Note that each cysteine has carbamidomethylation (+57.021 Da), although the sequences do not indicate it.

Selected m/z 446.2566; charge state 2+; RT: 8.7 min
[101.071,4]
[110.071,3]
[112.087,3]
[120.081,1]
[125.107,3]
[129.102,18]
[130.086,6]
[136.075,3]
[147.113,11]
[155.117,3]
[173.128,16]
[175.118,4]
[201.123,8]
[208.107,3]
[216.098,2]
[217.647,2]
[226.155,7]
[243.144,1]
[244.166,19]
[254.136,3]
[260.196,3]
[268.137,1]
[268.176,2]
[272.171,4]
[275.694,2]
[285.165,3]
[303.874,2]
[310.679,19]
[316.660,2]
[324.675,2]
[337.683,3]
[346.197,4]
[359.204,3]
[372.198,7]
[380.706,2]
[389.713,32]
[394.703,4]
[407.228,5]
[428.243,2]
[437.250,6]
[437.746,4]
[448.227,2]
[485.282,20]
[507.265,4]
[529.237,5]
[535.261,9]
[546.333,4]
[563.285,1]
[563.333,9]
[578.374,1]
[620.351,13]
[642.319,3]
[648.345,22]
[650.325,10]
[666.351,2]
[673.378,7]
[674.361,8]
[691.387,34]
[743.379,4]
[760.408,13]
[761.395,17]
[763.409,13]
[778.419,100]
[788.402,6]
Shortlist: none found
Neutral mass: 890.499 Da

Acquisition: The sample analysed here came from Homo sapiens. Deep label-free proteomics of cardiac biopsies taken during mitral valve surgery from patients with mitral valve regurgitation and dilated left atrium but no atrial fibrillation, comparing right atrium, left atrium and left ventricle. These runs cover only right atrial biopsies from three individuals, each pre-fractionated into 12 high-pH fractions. Sample details: material: right atrium biopsy; clinical group: mitral valve regurgitation; fraction: 1. The peptides come from proteins digested with trypsin. Instrument: Q Exactive; fragmentation: HCD.